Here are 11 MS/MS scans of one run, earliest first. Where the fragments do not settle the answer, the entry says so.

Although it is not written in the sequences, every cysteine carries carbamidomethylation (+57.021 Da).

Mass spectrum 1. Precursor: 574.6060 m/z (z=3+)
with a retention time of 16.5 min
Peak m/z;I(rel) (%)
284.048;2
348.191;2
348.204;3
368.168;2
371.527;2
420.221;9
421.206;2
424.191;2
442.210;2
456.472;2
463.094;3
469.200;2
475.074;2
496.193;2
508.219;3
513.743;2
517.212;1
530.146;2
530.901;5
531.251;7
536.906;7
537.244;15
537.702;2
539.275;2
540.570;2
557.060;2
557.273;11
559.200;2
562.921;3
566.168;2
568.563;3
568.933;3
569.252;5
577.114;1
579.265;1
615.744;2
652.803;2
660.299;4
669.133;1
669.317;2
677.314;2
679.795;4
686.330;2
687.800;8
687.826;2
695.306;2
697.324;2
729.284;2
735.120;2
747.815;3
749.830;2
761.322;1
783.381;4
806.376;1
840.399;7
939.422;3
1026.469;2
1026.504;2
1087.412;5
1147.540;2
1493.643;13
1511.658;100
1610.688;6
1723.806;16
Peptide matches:
#1 LPHGYEGQGPEHSSAR (confidence 99%)
Mass error: +2.6 ppm
Share of listed intensity explained: 57%
Termini: one end was not made by the enzyme
Order not fixed by the main ion series: G4-E6, G7-Q8, S14-R16
Labelled peaks: {"1511.66": "y14", "1493.64": "y14-H2O", "557.27": "y5", "420.22": "y4", "687.80": "y13++", "840.40": "y8", "536.91": "y15+++", "569.25": "y11-NH3++", "783.38": "y7", "348.20": "b3", "568.93": "parent-NH3+++", "939.42": "b9", "747.82": "y14-NH3++", "686.33": "y6", "695.31": "b13++", "697.32": "b6", "539.28": "y5-H2O"}

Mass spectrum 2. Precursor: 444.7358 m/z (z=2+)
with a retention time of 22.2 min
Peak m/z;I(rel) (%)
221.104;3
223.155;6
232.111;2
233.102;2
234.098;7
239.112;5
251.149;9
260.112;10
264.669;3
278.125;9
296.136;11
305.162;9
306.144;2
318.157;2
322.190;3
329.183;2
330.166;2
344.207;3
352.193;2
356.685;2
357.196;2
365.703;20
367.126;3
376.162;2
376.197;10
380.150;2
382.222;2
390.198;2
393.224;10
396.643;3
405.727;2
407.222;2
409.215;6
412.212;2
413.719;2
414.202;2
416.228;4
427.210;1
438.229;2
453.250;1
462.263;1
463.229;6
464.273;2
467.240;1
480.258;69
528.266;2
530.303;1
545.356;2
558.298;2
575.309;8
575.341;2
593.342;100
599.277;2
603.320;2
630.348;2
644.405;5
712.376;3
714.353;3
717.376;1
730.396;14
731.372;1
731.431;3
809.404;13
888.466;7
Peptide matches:
#1 GTHLSAFR (confidence 99%)
Mass error: -4.8 ppm
Share of listed intensity explained: 73%
Termini: one end was not made by the enzyme
Order not fixed by the main ion series: none
Labelled peaks: {"593.34": "y5", "480.26": "y4", "365.70": "y6++", "730.40": "y6", "296.14": "b3", "376.20": "y3-NH3", "393.22": "y3", "251.15": "internal HL", "305.16": "y2-NH3", "278.13": "b3-H2O", "888.47": "parent", "463.23": "y4-NH3", "223.16": "internal HL-CO", "409.22": "b4", "239.11": "internal TH", "416.23": "y7++", "714.35": "b7", "221.10": "internal TH-H2O", "322.19": "y2", "357.20": "y6-NH3++", "407.22": "y7-H2O++", "306.14": "internal SAF"}

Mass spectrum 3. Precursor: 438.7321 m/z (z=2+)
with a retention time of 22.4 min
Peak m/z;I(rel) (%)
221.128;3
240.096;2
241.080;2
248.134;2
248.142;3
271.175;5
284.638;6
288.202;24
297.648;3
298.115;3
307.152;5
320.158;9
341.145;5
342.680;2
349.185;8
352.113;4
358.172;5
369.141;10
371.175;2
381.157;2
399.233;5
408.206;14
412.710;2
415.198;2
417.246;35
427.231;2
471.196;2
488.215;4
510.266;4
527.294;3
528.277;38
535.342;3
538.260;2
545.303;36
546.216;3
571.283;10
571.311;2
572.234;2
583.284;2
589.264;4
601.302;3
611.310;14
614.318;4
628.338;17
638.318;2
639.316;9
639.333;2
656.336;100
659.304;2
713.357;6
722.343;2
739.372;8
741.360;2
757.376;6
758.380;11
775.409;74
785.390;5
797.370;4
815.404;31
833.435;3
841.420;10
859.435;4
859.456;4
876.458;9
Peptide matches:
#1 TFT[Dehydrated]QEIR (confidence 90%)
Mass error: -0.5 ppm
Share of listed intensity explained: 47%
Order not fixed by the main ion series: I6-R7
Labelled peaks: {"775.41": "y6", "528.28": "y4-NH3", "545.30": "y4", "417.25": "y3", "288.20": "y2", "628.34": "y5", "611.31": "y5-NH3", "758.38": "y6-NH3", "876.46": "parent", "271.18": "y2-NH3", "399.23": "y3-H2O", "341.15": "internal T[Dehydrated]QE", "488.22": "internal FT[Dehydrated]QE", "589.26": "b5", "221.13": "a2", "527.29": "y4-H2O", "572.23": "b5-NH3"}

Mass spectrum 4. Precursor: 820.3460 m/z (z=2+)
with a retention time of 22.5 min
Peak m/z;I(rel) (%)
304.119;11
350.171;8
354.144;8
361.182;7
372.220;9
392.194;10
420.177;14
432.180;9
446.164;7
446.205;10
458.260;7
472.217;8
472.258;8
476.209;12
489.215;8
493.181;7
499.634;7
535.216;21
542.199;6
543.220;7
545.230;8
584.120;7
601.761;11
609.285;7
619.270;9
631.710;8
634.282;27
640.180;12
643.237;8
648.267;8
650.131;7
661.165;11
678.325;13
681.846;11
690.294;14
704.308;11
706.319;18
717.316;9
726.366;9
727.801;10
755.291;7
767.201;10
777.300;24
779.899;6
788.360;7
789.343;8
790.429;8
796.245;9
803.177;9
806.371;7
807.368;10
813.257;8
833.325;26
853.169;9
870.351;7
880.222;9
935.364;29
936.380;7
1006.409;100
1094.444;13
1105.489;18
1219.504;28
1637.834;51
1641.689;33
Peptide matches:
#1 GGAAYDVATGN[Deamidated]DADADR (confidence 90%)
Mass error: +1.0 ppm
Share of listed intensity explained: 32%
Order not fixed by the main ion series: G1-A3, A4-D6, N11-A13, A15-R17
Labelled peaks: {"1006.41": "y10", "935.36": "y9", "634.28": "b7", "777.30": "y7", "535.22": "b6", "1105.49": "y11", "476.21": "y4", "601.76": "y12-H2O++", "727.80": "y14++", "788.36": "b9-H2O", "806.37": "b9", "361.18": "y3"}

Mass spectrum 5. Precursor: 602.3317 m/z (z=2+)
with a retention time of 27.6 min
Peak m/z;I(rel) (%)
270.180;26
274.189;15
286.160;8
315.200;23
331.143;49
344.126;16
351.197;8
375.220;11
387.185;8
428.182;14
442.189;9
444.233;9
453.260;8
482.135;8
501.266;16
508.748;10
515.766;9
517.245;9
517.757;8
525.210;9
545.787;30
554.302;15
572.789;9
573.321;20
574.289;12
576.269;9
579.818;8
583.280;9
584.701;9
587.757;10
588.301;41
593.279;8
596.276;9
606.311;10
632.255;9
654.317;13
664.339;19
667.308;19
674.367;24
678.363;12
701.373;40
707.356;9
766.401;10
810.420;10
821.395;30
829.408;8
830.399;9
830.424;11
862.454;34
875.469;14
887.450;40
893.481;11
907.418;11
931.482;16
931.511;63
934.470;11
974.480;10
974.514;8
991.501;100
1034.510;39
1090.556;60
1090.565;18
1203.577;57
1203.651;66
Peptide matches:
#1 IVGLNTDASVSK (confidence 99%)
Mass error: -1.5 ppm
Share of listed intensity explained: 31%
Termini: one end was not made by the enzyme
Order not fixed by the main ion series: D7-K12
Labelled peaks: {"991.50": "y10", "1203.65": "parent", "588.30": "y6-H2O", "821.40": "y8", "545.79": "y11++", "270.18": "b3", "315.20": "y3-H2O", "1090.57": "y11", "934.47": "y9", "606.31": "y6", "766.40": "b8-H2O", "974.48": "y10-NH3", "707.36": "y7"}

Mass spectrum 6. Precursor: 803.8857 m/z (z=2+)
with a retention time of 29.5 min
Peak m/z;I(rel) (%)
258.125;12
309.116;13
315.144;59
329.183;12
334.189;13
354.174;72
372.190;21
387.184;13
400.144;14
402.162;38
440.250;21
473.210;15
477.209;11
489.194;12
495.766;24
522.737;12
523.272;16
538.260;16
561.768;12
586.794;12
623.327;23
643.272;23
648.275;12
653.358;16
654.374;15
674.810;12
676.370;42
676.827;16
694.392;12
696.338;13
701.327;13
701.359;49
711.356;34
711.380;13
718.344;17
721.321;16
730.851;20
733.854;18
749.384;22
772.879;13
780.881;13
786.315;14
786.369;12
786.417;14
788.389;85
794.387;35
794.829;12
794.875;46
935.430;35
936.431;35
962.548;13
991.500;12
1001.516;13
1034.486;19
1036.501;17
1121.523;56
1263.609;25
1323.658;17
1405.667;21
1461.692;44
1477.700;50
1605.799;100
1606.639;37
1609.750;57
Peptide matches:
#1 AVNSLSVM[Oxidation]SPDGGLSR at M+1 (confidence 80%)
Labelled peaks: {"1605.80": "parent", "788.39": "y8", "354.17": "b4-H2O", "1121.52": "y11", "701.36": "y7", "794.88": "parent-NH3++", "794.39": "parent-H2O++", "935.43": "y9", "936.43": "y9 13C", "372.19": "b4", "1034.49": "y10", "718.34": "y14++", "653.36": "b7-H2O"}

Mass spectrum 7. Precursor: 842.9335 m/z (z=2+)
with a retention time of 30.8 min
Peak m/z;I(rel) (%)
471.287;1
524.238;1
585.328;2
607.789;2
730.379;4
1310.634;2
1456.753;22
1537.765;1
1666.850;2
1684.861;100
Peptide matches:
#1 IDPETGRPAYNPLNK (confidence 60%)
Labelled peaks: {"1684.86": "parent", "1456.75": "y13", "585.33": "y5", "607.79": "b11++", "471.29": "y4"}

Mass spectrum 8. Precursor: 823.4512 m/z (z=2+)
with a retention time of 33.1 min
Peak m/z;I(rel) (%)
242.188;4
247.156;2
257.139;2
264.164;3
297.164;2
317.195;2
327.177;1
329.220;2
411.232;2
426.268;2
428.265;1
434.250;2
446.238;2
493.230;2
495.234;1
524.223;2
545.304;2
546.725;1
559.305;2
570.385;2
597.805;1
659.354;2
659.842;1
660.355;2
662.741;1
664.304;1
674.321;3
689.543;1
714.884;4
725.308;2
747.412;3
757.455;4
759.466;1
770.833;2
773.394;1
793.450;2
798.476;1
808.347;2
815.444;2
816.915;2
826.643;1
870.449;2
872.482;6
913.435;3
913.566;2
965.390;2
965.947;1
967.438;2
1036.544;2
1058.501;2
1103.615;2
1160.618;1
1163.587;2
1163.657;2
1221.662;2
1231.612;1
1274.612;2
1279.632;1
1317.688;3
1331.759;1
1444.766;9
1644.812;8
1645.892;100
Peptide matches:
#1 SLKPGQYN[Deamidated]LVVEAAR (confidence 70%)
Labelled peaks: {"1645.89": "parent", "872.48": "y8", "714.88": "y13-NH3++", "757.46": "y7", "1317.69": "y12", "329.22": "b3", "446.24": "y4", "426.27": "b4", "545.30": "y5", "317.20": "y3", "659.35": "y12++", "1163.59": "y10"}

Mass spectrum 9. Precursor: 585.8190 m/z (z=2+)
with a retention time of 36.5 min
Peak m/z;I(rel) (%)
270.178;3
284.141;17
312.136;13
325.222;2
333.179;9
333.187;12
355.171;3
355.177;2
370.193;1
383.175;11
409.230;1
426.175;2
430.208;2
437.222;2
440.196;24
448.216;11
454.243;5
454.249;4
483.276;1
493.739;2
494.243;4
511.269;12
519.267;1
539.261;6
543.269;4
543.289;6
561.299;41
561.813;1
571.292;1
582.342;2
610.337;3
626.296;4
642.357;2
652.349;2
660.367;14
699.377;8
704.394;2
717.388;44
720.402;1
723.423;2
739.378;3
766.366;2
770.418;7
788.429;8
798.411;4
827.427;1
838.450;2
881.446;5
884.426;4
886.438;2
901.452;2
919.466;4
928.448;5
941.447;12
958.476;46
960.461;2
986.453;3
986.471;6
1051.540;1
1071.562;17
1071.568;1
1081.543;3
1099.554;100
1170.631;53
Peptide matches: unassigned

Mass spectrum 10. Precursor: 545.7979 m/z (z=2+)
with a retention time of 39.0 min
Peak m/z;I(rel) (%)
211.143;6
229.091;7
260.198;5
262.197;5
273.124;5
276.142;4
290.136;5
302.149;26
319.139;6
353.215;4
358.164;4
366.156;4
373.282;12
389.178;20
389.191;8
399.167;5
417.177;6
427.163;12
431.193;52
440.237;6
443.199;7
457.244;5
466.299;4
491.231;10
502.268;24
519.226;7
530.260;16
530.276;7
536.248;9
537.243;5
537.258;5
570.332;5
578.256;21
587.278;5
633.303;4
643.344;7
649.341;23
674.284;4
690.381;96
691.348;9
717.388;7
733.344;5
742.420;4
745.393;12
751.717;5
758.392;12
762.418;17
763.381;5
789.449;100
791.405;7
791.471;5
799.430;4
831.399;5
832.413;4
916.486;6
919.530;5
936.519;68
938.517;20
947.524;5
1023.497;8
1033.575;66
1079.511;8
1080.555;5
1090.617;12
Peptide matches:
#1 GPFVD[Dehydrated]GYLLK (confidence 85%)
Mass error: -4.2 ppm
Share of listed intensity explained: 51%
Order not fixed by the main ion series: D5-Y7, L9-K10
Labelled peaks: {"789.45": "y7", "690.38": "y6", "936.52": "y8", "1033.58": "y9", "431.19": "internal D[Dehydrated]GYL", "302.15": "b3", "373.28": "y3", "417.18": "internal VD[Dehydrated]GY", "831.40": "b8", "260.20": "y2", "537.24": "b6-H2O"}

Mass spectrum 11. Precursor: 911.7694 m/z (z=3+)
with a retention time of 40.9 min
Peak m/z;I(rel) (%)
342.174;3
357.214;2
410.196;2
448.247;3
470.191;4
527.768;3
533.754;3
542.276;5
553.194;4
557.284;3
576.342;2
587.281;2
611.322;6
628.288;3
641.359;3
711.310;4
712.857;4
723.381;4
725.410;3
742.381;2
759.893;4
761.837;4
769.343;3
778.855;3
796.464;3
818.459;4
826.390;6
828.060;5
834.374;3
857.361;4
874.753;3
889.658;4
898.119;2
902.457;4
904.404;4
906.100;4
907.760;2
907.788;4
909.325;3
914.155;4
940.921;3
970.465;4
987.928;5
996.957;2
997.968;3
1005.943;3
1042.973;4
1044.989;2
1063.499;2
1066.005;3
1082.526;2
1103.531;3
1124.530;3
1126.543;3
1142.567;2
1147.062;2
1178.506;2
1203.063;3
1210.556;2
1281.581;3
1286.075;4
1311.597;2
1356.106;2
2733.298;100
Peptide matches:
#1 AEKDPSILNNPQN[Deamidated]EEEEALYAVMK (confidence 35%)
#2 AEKDPSILNNPQ[Deamidated]NEEEEALYAVMK (confidence 20%)
Labelled peaks for the leading candidate: {"2733.30": "parent", "611.32": "y5", "826.39": "y14++", "906.10": "parent-NH3+++", "723.38": "b7-H2O", "628.29": "b6", "1203.06": "y21++", "769.34": "y13-NH3++", "1044.99": "y18-NH3++", "1311.60": "y11", "996.96": "y17++"}

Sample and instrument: organism=Caulobacter vibrioides NA1000. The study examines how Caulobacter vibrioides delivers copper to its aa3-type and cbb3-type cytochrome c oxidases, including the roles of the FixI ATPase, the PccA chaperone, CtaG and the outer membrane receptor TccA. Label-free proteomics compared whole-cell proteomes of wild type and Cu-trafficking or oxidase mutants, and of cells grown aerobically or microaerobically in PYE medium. Recorded for this sample: strain: NA1000; material: whole cells. The digestion used trypsin. Instrument used: timsTOF Pro.